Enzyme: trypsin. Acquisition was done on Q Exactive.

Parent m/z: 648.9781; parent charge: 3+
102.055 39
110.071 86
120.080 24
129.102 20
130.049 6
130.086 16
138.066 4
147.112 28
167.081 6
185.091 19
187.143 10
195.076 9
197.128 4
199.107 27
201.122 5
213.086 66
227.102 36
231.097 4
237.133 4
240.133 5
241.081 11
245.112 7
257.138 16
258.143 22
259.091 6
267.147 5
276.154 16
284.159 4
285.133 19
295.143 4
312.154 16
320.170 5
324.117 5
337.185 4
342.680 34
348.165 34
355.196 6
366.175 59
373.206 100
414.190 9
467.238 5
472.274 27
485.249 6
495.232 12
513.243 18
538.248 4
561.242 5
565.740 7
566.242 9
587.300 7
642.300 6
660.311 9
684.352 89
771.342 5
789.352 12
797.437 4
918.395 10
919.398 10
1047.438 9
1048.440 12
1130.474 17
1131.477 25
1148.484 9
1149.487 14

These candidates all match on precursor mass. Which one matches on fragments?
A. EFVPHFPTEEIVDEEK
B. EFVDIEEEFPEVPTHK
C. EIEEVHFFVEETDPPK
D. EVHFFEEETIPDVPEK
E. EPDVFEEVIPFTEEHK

The peptide is EVHFFEEETIPDVPEK (D). Matched b and y ions by option: 2 for A, 1 for B, 1 for C, 15 for D and 2 for E.

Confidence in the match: 99%
Fragment matches:
a1	102.055
H immonium	110.071
F immonium	120.080
y1-H2O	129.102
y1-NH3	130.086
y1	147.112
internal PD-CO	185.091
internal VP	197.128
internal PE-CO	199.107
a2	201.122
internal PD	213.086
internal PE	227.102
internal ET	231.097
internal VH	237.133
internal EE-H2O	241.081
internal HF-CO	257.138
y2-H2O	258.143
internal EE	259.091
internal FF-CO	267.147
y2	276.154
internal HF	285.133
internal FF	295.143
internal PDV	312.154
y6++	342.680
b3-H2O	348.165
y3-H2O	355.196
b3	366.175
y3	373.206
y4	472.274
a4	485.249
b4-H2O	495.232
b4	513.243
internal PDVPE	538.248
internal HFFE	561.242
b9-H2O++	565.740
b9-H2O++ iso1	566.242
y5	587.300
b5-H2O	642.300
b5	660.311
y6	684.352
b6-H2O	771.342
b6	789.352
y7	797.437
b7	918.395
b7 iso1	919.398
b8	1047.438
b8 iso1	1048.440
b9-H2O	1130.474
b9	1148.484